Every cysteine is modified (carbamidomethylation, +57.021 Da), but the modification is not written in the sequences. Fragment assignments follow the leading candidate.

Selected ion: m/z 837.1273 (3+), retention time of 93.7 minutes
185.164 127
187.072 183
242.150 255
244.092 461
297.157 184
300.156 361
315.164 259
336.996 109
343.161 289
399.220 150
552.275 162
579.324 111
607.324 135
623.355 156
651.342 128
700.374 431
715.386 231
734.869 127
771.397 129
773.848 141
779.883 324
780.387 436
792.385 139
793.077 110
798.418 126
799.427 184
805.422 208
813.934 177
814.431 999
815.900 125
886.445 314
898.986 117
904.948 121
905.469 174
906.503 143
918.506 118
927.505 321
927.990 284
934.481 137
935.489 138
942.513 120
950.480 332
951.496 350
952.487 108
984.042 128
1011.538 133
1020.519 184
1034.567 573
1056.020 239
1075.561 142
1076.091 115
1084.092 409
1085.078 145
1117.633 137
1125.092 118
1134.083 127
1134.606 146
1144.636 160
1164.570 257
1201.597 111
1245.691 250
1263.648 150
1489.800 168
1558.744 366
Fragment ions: {"b3": 244.092, "a4": 315.164, "b4": 343.161, "y15-NH3++": 805.422, "y15++": 813.934, "y17++": 898.986, "y18-H2O++": 918.506, "y18++": 927.505, "y19++": 984.042, "y20++": 1034.567, "y21++": 1084.092, "y10": 1117.633, "y14": 1489.800}
Best candidate: GDAVVTIGGLHGTVDSIDESKVVIK
Estimated probability: 0.90
Other contenders: none
Molecular formula: C109H185N29O38
Calculated mass: 2508.3435 Da
Explained intensity: 24%
Bonds covered: 9 of 24
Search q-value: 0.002
Organism: Bacillus atrophaeus
Measured neutral mass: 2508.360 Da

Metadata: Source organism: Bacillus atrophaeus ATCC 9372. Experimental condition: strain: ATCC 9372; material: spores; extract: SDS-PAGE single band, trypsin digest. Enzyme used for proteolysis: trypsin. Acquisition instrument: Q Exactive HF.